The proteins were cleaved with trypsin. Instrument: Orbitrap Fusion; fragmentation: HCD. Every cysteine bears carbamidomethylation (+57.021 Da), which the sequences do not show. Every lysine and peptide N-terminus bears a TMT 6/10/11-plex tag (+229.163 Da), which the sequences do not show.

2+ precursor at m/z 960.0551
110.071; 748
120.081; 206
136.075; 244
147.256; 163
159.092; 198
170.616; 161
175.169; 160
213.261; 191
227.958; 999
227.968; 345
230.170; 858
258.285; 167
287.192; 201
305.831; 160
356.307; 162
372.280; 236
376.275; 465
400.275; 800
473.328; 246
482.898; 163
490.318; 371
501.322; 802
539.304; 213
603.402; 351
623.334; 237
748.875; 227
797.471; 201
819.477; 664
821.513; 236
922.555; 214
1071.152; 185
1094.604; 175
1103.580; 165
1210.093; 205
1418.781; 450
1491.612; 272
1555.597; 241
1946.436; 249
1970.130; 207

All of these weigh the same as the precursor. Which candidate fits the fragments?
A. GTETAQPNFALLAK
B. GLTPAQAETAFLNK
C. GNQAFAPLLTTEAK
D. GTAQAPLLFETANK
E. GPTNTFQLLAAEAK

B; GLTPAQAETAFLNK. The matched b and y ions number 2 for A, 10 for B, 2 for C, 3 for D and 2 for E.

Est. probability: 99%
Interpreted peaks: 230.170 (tag ion) | 501.322 (b3) | 400.275 (b2) | 376.275 (y1) | 1418.781 (y11) | 490.318 (y2) | 603.402 (y3) | 473.328 (a3) | 372.280 (a2) | 821.513 (y5) | 922.555 (y6) | 120.081 (imm F) | 287.192 (b1) | 797.471 (b6)